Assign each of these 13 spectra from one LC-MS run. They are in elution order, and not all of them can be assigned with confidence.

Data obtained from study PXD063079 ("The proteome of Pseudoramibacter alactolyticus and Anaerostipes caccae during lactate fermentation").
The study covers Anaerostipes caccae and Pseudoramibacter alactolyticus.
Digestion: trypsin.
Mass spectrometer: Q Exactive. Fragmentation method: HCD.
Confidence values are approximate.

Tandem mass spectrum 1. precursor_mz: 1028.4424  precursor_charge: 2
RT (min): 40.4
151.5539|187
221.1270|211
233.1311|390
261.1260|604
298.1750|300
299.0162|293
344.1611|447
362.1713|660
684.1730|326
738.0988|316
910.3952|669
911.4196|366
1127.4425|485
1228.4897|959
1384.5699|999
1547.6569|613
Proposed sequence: M[+15.9949]ITFYGVTGC[+57.0215]PDC[+57.0215]EYVK [very likely]
Monoisotopic mass: 2054.8788 Da; Source protein: Glutaredoxin domain-containing protein (HMP0721_1363, E6MH78); Order not fixed by the main ion series: M1-I2, G6-V7, G9-C10, P11-K17
Peak labels: a2 at 233.1311; b2 at 261.1260; b3-64 at 298.1750; b3-18 at 344.1611; b3 at 362.1713; y7 at 910.3952; b8-18 at 911.4196; y9 at 1127.4425; y10 at 1228.4897; y12 at 1384.5699; y13 at 1547.6569

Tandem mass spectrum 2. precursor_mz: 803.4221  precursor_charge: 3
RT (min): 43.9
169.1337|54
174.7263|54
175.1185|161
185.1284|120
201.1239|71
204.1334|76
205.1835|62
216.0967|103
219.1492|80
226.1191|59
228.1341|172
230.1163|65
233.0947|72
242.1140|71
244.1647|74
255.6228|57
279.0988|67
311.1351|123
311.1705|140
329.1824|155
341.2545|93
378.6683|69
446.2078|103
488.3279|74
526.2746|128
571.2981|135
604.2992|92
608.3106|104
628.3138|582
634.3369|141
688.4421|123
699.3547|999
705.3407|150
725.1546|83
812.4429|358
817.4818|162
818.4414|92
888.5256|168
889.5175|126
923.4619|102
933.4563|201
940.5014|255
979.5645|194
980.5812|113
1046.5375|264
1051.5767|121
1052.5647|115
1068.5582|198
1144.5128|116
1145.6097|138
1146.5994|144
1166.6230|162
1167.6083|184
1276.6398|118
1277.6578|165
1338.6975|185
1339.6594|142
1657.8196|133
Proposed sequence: KLVFSIEAYDTAQQIAGGTHTR with an M+2 precursor [near certain]
Monoisotopic mass: 2405.2339 Da; Source protein: Thioesterase family protein (HMP0721_1148, E6MGL5); Order not fixed by the main ion series: K1-V3, S5-I6, G18-T21
Peak labels: y1 at 175.1185; internal IA at 185.1284; internal SI at 201.1239; internal GGT at 216.0967; internal YD at 279.0988; b3 at 341.2545; b4 at 488.3279; y10-17(2+) at 526.2746; y5 at 571.2981; y6 at 628.3138; b11(2+) at 634.3369; b6 at 688.4421; y7 at 699.3547; y8 at 812.4429; b7 at 817.4818; b8 at 888.5256; y9-17 at 923.4619; y9 at 940.5014; b9 at 1051.5767; y10 at 1068.5582; b10 at 1166.6230; b12 at 1338.6975

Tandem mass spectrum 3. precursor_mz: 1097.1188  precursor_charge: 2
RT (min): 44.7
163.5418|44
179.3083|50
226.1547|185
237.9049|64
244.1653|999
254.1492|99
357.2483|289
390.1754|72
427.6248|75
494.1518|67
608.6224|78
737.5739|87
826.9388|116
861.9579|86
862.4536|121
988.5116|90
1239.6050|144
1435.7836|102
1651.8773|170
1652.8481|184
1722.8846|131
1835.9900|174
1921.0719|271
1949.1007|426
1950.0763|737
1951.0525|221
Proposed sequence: no peptide assigned

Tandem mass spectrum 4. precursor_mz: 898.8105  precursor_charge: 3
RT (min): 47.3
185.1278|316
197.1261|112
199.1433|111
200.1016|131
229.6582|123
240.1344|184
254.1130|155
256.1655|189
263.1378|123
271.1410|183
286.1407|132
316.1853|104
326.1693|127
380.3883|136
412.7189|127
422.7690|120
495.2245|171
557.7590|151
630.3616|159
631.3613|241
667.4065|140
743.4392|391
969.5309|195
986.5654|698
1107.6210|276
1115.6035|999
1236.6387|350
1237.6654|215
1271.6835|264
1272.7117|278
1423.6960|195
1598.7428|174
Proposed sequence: AIEEPVRQIAEN[+0.9840]AGVEGSVIVNELR with an M+1 precursor [likely]; alternatively AIEEPVRQIAENAGVEGSVIVNELR with an M+2 precursor [long shot]
The 1 Da shift has two readings: isotope or deamidation.
Source protein: Chaperonin GroEL (groL, E6MF26)
Peak labels, assuming the first: b2 at 185.1278; internal PV at 197.1261; internal GVE at 286.1407; internal EPV at 326.1693; y5 at 630.3616; y5 13C at 631.3613; y6 at 743.4392; y9-17 at 969.5309; y9 at 986.5654; b10 at 1107.6210; y10 at 1115.6035; b11 at 1236.6387; y12 at 1271.6835

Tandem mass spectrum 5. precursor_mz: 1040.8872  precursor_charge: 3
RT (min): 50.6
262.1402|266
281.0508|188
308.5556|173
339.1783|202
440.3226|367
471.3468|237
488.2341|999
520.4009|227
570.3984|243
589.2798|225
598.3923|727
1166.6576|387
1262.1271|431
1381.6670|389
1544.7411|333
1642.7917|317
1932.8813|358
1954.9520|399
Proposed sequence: KVVISAPAGNDLPTIVYN[+0.9840]VNHDVLTPEDK with an M+1 precursor [long shot]; alternatively KVVISAPAGNDLPTIVYNVNHDVLTPEDK with an M+2 precursor [long shot]; alternatively KVVISAPAGNDLPTIVYNVN[+0.9840]HDVLTPEDK with an M+1 precursor [long shot]; alternatively KVVISAPAGN[+0.9840]DLPTIVYNVNHDVLTPEDK with an M+1 precursor [long shot]
The 1 Da shift has two readings: isotope or deamidation.
Source protein: Glyceraldehyde-3-phosphate dehydrogenase (gap, E6MEK7)
Peak labels, assuming the first: y2 at 262.1402; b4 at 440.3226; y4 at 488.2341; a6 at 570.3984; y5 at 589.2798; b6 at 598.3923; y12 at 1381.6670; y13 at 1544.7411; y17 at 1954.9520

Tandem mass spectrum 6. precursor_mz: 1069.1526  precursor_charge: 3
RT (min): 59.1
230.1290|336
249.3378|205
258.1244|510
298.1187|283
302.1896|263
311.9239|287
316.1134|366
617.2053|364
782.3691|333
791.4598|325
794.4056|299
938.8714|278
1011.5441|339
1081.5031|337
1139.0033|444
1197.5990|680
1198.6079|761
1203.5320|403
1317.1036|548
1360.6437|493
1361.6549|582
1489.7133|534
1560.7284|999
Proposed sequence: WAWQNLEDGEDEAVAEYGEGYKNFLNR with an M+2 precursor [likely]; alternatively WAWQNLEDGEDEAVAEYGEGYKN[+0.9840]FLNR with an M+1 precursor [long shot]; alternatively WAWQNLEDGEDEAVAEYGEGYKNFLN[+0.9840]R with an M+1 precursor [long shot]
The 1 Da shift has two readings: isotope or deamidation.
Source protein: M18 family aminopeptidase (HMP0721_0845, E6MFT4)
Peak labels, assuming the first: a2 at 230.1290; b2 at 258.1244; internal DEA at 316.1134; b6-17 at 782.3691; y6 at 791.4598; y8 at 1011.5441; y10 at 1197.5990; y10 13C at 1198.6079; y11 at 1360.6437; y11 13C at 1361.6549; y12 at 1489.7133; y13 at 1560.7284

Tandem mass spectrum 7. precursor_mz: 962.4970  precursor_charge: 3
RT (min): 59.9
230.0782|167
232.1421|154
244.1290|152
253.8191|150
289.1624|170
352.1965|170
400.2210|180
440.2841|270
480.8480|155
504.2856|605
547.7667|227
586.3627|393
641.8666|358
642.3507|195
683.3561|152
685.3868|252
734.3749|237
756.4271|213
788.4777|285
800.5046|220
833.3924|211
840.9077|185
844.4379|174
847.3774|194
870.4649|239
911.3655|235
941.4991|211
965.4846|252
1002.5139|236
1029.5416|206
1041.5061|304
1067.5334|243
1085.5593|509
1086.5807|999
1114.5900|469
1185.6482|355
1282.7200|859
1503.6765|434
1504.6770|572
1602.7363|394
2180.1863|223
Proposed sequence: AFDDLGATHIFAEDVPVGNDTLALINR with an M+1 precursor [very likely]
Monoisotopic mass: 2883.4403 Da; Source protein: Threonylcarbamoyl-AMP synthase (HMP0721_1536, E6MHQ1); Order not fixed by the main ion series: A1-I10, F11-D14, G18-D20, T21-L22, A23-I25, N26-R27
Peak labels: y2 at 289.1624; internal THI at 352.1965; y5 at 586.3627; y12(2+) at 641.8666; y7 at 800.5046; b10 at 1041.5061; y10 at 1086.5807; y11 at 1185.6482; y12 at 1282.7200; b14 at 1503.6765; b14 13C at 1504.6770; b15 at 1602.7363

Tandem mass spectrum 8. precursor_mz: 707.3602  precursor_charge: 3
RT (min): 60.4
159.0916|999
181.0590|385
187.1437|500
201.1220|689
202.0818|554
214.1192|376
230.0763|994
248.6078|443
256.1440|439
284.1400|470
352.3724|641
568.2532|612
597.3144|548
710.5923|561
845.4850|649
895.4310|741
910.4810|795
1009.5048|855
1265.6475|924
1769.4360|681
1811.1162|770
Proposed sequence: NDLDLPWEKLDLVNC[+57.0215]FK with an M+1 precursor [very likely]
Monoisotopic mass: 2118.0456 Da; Source protein: S-adenosylmethionine synthase (metK, E6MFN3); Order not fixed by the main ion series: N1-D2, L3-W7, E8-L10, D11-V13, N14-K17
Peak labels: W immonium at 159.0916; a2 at 202.0818; b2 at 230.0763; y4 at 568.2532; y7 at 895.4310; y10 at 1265.6475

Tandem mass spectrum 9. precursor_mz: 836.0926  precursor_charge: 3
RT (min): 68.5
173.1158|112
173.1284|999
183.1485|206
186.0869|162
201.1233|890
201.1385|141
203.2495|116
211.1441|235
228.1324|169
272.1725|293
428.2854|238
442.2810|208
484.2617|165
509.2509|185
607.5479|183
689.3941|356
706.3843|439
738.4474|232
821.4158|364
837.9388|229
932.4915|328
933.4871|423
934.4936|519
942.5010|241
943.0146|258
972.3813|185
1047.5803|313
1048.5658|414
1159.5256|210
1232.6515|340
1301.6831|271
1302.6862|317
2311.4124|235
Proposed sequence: EGITSEEDLANLGQILDTYGLPR with an M+2 precursor [very likely]
Monoisotopic mass: 2503.2442 Da; Source protein: 3-dehydroquinate synthase (aroB, E6ME62); Order not fixed by the main ion series: E1-N11, G13-Q14, T18-Y19, G20-L21, P22-R23
Peak labels: y2 at 272.1725; y4 at 442.2810; y6 at 706.3843; y7 at 821.4158; y8 at 934.4936; y9 at 1047.5803; b11 at 1159.5256; y11 at 1232.6515

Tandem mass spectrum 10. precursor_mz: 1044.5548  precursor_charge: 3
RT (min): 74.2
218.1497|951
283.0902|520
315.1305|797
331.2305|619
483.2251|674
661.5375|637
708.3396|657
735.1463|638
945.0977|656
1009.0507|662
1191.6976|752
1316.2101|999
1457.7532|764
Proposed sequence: AENSVLDDLNHLYLINDSYIRDIIIAK with an M+1 precursor [toss-up]; alternatively AENSVLDDLN[+0.9840]HLYLINDSYIRDIIIAK [long shot]; alternatively AENSVLDDLNHLYLIN[+0.9840]DSYIRDIIIAK [long shot]
The 1 Da shift has two readings: isotope or deamidation.
Peak labels, assuming the first: y2 at 218.1497; b3 at 315.1305; y3 at 331.2305; b5-18 at 483.2251; y10 at 1191.6976

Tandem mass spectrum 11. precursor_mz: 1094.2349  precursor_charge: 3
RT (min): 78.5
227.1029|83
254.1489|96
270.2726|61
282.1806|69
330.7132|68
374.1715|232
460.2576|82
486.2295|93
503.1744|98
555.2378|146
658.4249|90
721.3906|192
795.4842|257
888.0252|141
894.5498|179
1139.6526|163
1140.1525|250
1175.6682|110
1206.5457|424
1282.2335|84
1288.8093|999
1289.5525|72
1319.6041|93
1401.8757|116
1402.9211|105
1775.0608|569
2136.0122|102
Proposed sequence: AISDNADEDAPGVSYPEFLPLAIVHTVALVR with an M+1 precursor [toss-up]
Peak labels: internal PE at 227.1029; b3-18 at 254.1489; internal PLA at 282.1806; internal PEF at 374.1715; b6-17 at 555.2378; y6 at 658.4249; y7 at 795.4842; y16(2+) at 888.0252; y8 at 894.5498; y21(2+) at 1139.6526; y21(2+) 13C at 1140.1525; y12 at 1288.8093; y16 at 1775.0608

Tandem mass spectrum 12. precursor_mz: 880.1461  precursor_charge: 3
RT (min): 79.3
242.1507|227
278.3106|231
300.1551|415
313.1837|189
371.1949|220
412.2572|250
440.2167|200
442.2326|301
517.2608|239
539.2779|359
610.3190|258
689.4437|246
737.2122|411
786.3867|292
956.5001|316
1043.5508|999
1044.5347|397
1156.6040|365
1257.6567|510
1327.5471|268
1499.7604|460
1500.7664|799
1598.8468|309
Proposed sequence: ADIAASVLQAVVNQTISGLAC[+57.0215]GHTIK with an M+1 precursor [very likely]
Monoisotopic mass: 2636.3956 Da; Source protein: Putative CoA-substrate-specific enzyme activase (HMP0721_0746, E6MFG3); Order not fixed by the main ion series: A1-I3, S6-V11, N13-Q14, G18-L19, A20-K26
Peak labels: internal LQ at 242.1507; b3 at 300.1551; b4 at 371.1949; internal VLQA at 412.2572; b5 at 442.2326; b7-18 at 610.3190; y7 at 786.3867; y9 at 956.5001; y10 at 1043.5508; y11 at 1156.6040; y12 at 1257.6567; y14 at 1499.7604; y14 13C at 1500.7664; y15 at 1598.8468

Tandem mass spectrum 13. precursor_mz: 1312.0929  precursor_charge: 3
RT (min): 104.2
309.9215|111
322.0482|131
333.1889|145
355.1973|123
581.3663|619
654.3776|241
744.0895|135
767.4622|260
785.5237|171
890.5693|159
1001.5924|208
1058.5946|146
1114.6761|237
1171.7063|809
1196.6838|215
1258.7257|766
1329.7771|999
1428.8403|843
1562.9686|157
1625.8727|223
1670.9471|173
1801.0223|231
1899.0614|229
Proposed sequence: SVPKEILPIVDKPTIQYIVEEIVASGITDILIITGR with an M+1 precursor [very likely]
Monoisotopic mass: 3932.2490 Da; Source protein: UTP--glucose-1-phosphate uridylyltransferase (galU, E6MIH4); Order not fixed by the main ion series: S1-I6, P8-I18, V19-E20, T28-D29, T34-R36
Peak labels: y3 at 333.1889; internal PKE at 355.1973; internal PKEIL at 581.3663; b6 at 654.3776; b7 at 767.4622; y7 at 785.5237; y9 at 1001.5924; y10 at 1114.6761; y11 at 1171.7063; b21(2+) at 1196.6838; y12 at 1258.7257; y13 at 1329.7771; y14 at 1428.8403; y16 at 1670.9471; b33(2+) at 1801.0223; y18 at 1899.0614